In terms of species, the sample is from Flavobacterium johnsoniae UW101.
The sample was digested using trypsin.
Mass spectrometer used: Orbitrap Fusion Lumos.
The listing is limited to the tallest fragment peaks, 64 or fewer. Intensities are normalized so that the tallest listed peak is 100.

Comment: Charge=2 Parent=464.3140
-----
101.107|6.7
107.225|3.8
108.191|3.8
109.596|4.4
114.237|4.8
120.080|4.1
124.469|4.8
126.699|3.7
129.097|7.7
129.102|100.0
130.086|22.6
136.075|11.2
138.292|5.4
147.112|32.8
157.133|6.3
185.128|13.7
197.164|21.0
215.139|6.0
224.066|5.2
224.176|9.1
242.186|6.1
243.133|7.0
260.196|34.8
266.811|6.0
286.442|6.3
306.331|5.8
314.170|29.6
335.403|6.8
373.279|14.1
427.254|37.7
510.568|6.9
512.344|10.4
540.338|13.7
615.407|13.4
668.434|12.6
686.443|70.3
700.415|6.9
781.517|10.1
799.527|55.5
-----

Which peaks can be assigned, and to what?
y1-H2O: 129.10
y6: 686.44
y7: 799.53
LALE internal: 427.25
y2: 260.20
y1: 147.11
ALE internal: 314.17
y1-NH3: 130.09
y3: 373.28
LA internal: 185.13
y5: 615.41
b6: 668.43
b7: 781.52
b2-H2O: 224.18
LE internal: 243.13
a1: 101.11
LA-CO internal: 157.13
b2: 242.19
LE-CO internal: 215.14

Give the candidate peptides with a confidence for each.
KLALEILK [very high, 99%]

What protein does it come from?
L,D-TPase catalytic domain-containing protein (Fjoh_1328, A5FKB7), residues 462 to 469.

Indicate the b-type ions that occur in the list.
b2, b6 and b7.

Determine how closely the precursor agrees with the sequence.
-3.2 ppm, based on a calculated m/z of 464.3155.

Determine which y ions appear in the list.
y1, y2, y3, y5, y6 and y7.